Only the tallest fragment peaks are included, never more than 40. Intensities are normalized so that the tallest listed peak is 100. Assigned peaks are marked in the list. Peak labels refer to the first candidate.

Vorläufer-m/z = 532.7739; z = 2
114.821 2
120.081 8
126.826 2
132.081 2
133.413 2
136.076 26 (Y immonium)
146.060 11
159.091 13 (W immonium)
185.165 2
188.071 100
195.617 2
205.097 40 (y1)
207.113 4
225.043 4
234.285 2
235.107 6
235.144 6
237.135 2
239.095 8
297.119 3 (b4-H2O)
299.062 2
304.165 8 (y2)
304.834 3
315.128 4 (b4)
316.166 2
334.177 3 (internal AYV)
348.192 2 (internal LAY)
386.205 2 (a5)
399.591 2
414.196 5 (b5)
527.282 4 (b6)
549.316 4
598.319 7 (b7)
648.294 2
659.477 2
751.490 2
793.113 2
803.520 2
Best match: AGGEVLAYVW (99%)
Formula: C51H73N11O14; Theoretical neutral mass: 1063.5338 Da; Matched intensity: 38%; Bonds covered: 6 of 9; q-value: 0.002; Source protein: Small ribosomal subunit protein uS8 (rpsH, P12879); Protein positions: 123-132; Species: Bacillus subtilis; Specificity: one end was not made by the enzyme

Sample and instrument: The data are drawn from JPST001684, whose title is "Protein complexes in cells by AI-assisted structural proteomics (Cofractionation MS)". The material is from Bacillus subtilis subsp. subtilis str. 168. Recorded for this sample: strain: 168. The protease here was trypsin. Run on Q Exactive.